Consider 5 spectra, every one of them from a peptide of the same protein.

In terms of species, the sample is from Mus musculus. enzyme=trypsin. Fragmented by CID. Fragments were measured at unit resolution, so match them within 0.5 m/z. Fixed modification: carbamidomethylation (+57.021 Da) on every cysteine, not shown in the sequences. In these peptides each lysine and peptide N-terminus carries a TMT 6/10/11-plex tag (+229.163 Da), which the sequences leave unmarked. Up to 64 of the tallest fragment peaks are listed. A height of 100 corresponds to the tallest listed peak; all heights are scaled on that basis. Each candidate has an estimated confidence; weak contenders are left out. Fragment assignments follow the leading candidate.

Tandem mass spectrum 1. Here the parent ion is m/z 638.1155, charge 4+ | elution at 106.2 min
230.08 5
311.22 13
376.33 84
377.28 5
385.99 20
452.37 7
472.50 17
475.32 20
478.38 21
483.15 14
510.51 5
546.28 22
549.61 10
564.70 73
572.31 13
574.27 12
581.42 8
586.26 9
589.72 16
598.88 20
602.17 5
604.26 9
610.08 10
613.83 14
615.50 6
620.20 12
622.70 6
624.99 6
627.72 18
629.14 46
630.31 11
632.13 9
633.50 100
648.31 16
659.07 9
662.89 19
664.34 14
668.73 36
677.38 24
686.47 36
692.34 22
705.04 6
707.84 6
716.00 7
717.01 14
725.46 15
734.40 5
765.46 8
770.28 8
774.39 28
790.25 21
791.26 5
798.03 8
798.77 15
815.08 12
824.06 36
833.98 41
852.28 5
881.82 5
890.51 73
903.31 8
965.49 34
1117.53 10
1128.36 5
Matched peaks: 376.33 is y1; 377.28 is y1 iso1; 385.99 is y5^2+; 475.32 is y2; 546.28 is y3; 586.26 is b3-H2O; 598.88 is y9^2+; 604.26 is b3; 615.50 is y4-H2O; 627.72 is b8^2+; 633.50 is y4; 648.31 is y10^2+; 668.73 is b15^3+ or b9-H2O^2+; 677.38 is b9^2+; 707.84 is y11-H2O^2+; 717.01 is y11^2+; 725.46 is b10-H2O^2+ or b17^3+; 734.40 is b10^2+; 765.46 is y12-H2O^2+; 770.28 is y5; 774.39 is y12^2+; 798.77 is b11^2+; 815.08 is y13-H2O^2+; 824.06 is y13^2+; 833.98 is b12^2+; 890.51 is b13^2+; 903.31 is b5; 1117.53 is b7
Call: LFNWIVDHVNQALHSAVK 0.99

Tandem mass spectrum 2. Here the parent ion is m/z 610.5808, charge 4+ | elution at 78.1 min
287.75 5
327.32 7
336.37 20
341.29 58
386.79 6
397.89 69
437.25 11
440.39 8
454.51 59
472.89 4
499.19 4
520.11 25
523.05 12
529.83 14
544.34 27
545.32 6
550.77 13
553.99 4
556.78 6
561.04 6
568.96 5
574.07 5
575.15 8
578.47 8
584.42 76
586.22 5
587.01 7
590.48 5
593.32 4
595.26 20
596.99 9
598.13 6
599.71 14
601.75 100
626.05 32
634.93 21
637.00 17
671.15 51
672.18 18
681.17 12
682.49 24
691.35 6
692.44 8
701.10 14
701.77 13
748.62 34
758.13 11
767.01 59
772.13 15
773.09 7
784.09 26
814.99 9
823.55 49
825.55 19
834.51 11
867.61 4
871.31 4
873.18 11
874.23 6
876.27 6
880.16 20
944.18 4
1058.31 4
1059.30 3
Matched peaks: 287.75 is y4^2+; 336.37 is y5^2+; 341.29 is b4^2+; 386.79 is y6^2+; 397.89 is b5^2+; 437.25 is y3 or y7^2+; 454.51 is b6^2+; 529.83 is y9^2+; 544.34 is b3; 545.32 is b3 iso1; 574.07 is y4; 584.42 is b8^2+; 586.22 is y10^2+; 634.93 is b9^2+; 637.00 is y11^2+; 671.15 is y5; 672.18 is y5 iso1; 681.17 is b4; 682.49 is b10-H2O^2+; 691.35 is b10^2+; 701.10 is y12^2+; 748.62 is b11^2+; 767.01 is y13^2+; 772.13 is y6; 773.09 is y6 iso1; 784.09 is b12^2+; 823.55 is y14^2+; 825.55 is b13-H2O^2+; 834.51 is b13^2+; 873.18 is y7; 874.23 is y7 iso1; 880.16 is y15^2+; 1058.31 is y9; 1059.30 is y9 iso1
Call: NSLHLLMETLNATTPHYVR 0.99

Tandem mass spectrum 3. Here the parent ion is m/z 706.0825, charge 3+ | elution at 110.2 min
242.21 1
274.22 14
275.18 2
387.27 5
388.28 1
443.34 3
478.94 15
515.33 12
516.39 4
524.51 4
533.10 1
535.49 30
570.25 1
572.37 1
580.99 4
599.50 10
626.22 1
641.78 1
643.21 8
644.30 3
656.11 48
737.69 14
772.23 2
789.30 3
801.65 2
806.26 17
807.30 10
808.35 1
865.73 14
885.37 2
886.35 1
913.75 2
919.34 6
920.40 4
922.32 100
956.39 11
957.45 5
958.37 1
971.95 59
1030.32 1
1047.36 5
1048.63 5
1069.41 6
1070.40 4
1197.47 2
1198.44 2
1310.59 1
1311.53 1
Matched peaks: 274.22 is y2; 387.27 is y3; 388.28 is y3 iso1; 478.94 is b7^2+; 515.33 is y4; 516.39 is y4 iso1; 524.51 is y8^2+; 535.49 is b8^2+; 570.25 is b3; 580.99 is y9^2+; 599.50 is b9^2+; 643.21 is y5; 644.30 is y5 iso1; 656.11 is b10^2+; 737.69 is b11^2+; 789.30 is y6-NH3; 801.65 is b12^2+; 806.26 is y6; 807.30 is y6 iso1; 865.73 is b13^2+; 885.37 is b6; 886.35 is b6 iso1; 919.34 is y7; 920.40 is y7 iso1; 922.32 is b14^2+; 956.39 is b7; 957.45 is b7 iso1; 971.95 is b15^2+; 1047.36 is y8; 1069.41 is b8; 1070.40 is b8 iso1; 1197.47 is b9; 1310.59 is b10; 1311.53 is b10 iso1
Call: QVLSDLAIQIYQQLVR 0.99

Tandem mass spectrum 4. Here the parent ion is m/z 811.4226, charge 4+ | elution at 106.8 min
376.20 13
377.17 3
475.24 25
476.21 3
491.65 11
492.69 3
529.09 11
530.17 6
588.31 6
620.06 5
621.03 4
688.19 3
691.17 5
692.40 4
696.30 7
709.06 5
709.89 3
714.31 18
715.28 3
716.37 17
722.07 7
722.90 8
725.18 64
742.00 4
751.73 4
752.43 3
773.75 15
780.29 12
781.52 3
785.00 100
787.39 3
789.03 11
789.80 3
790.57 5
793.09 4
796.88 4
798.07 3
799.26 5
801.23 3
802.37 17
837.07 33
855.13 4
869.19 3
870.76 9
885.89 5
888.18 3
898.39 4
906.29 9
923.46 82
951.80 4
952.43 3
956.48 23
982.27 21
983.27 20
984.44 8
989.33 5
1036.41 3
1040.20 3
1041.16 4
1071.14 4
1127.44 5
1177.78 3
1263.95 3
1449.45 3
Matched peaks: 376.20 is y1; 377.17 is y1 iso1; 475.24 is y2; 476.21 is y2 iso1; 588.31 is y3; 716.37 is y4; 787.39 is y5; 898.39 is b12^2+; 1071.14 is b15^2+; 1127.44 is b16^2+; 1263.95 is b19^2+
Call: KTDDDAEAICSMCNALTTAQIVK 0.99

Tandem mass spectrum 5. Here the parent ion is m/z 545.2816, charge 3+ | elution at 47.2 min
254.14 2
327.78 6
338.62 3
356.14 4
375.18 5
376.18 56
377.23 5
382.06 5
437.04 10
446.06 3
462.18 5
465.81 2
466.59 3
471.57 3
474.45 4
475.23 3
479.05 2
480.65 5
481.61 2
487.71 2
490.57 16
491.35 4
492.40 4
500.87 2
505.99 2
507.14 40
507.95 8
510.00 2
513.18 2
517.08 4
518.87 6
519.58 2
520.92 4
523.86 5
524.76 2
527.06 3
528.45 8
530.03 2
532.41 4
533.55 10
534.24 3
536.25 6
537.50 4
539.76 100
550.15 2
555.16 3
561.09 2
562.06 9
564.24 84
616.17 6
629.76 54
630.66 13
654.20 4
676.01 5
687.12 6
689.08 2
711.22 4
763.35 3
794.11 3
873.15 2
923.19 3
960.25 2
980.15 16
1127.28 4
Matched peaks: 376.18 is y1; 377.23 is y1 iso1; 462.18 is b6^2+; 490.57 is b7^2+; 507.14 is y2; 507.95 is y2 iso1; 564.24 is b8^2+; 629.76 is b9^2+; 654.20 is y3; 711.22 is y4; 794.11 is b5; 923.19 is b6; 980.15 is b7; 1127.28 is b8
Call: QYSGEEGFMK 0.98

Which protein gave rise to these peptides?
Unconventional myosin-Va (Myo5a, Q99104).